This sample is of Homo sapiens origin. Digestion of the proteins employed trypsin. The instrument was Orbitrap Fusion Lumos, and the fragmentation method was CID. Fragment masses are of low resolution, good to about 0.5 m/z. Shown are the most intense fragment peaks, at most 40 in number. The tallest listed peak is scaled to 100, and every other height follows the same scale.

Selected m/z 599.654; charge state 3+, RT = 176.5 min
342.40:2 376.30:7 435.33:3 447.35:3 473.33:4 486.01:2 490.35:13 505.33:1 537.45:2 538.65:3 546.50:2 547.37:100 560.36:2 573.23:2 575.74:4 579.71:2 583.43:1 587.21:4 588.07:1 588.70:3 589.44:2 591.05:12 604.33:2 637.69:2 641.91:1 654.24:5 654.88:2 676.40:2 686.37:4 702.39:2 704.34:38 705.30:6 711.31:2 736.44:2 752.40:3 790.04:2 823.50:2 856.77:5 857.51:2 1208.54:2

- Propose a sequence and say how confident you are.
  {"AFDSGIIPMEFVNK[TMT6plex]": "99%"}

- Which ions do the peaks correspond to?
  376.30 is y1; 473.33 is y2-NH3; 490.35 is y2; 547.37 is y7^2; 589.44 is y3; 654.24 is b12^2; 686.37 is b7-H2O; 702.39 is b13-H2O^2; 704.34 is b7; 705.30 is b7 M+1; 736.44 is y4; 1208.54 is b11

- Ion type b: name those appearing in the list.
  b7, b11 and b12.